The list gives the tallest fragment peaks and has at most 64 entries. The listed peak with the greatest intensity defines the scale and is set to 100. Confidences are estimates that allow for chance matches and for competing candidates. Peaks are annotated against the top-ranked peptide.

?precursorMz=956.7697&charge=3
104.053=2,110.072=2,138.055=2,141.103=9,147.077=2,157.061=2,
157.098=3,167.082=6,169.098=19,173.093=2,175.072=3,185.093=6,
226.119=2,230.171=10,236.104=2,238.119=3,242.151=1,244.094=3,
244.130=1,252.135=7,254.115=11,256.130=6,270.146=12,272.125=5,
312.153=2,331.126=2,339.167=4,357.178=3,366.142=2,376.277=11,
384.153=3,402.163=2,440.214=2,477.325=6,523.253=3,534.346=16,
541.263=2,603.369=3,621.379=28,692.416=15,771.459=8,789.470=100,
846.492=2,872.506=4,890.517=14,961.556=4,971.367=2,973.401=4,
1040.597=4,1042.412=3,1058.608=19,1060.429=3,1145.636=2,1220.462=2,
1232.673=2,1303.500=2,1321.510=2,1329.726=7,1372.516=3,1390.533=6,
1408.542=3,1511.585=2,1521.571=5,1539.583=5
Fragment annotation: y1 at 376.28, y2 at 477.33, y3 at 534.35, y4 at 621.38, y5 at 692.42, y6 at 789.47, y7 at 890.52, y8 at 961.56, y9 at 1058.61, y10 at 1145.64, y11 at 1232.67, y12 at 1329.73, b2 at 175.07, b10 at 973.40, b11 at 1060.43, b12 at 1220.46, b13 at 1321.51, b14 at 1408.54, b15 at 1539.58, y4-H2O at 603.37, y6-H2O at 771.46, y7-H2O at 872.51, y9-H2O at 1040.60, b2-H2O at 157.06, b3-H2O at 244.09, b4-H2O at 331.13, b5-H2O at 402.16, b11-H2O at 1042.41, b13-H2O at 1303.50, b14-H2O at 1390.53, b15-H2O at 1521.57, a2 at 147.08, a15 at 1511.59, int PA-CO at 141.10, int PS-CO at 157.10, int PS-H2O at 167.08, int PA at 169.10, int AT at 173.09, int PS at 185.09, int SPA-H2O at 238.12, int PAT-H2O at 252.14, int PSS-H2O at 254.12, int SPA at 256.13, int PAT at 270.15, int PSS at 272.13, int SPAT at 357.18, int PSSPA at 440.21, int PSSPAT at 541.26, M immonium at 104.05, H immonium at 110.07, cleaved tag at 230.17
Hits:
#1 SSSSASQSNHSC[Carbamidomethyl]TSMPSSPATPASGTK[TMT6plex] (very high, 99%)
PTMs: carbamidomethylation on C12 and a TMT 6/10/11-plex tag on K27; Bonds covered: 18 of 26; Organism: Homo sapiens; Measured neutral mass: 2867.287 Da; Order not fixed by the main ion series: S3-H10

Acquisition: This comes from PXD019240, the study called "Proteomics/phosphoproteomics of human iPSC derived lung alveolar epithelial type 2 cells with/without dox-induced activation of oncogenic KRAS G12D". The sample originates from Homo sapiens. Recorded for this sample: strain: iPSC line with NKX2-1 GFP and SFTPC tdTomato reporters; material: iPSC-derived alveolar epithelial type 2 cells; genotype: doxycycline-inducible KRAS G12D in AAVS1; extract: whole proteome; tmt mix: doxycycline vs vehicle. Protein cleavage by trypsin. The peptides were measured on Q Exactive HF-X. Where isotope peaks gave a fragment's charge, it was converted to its singly charged m/z.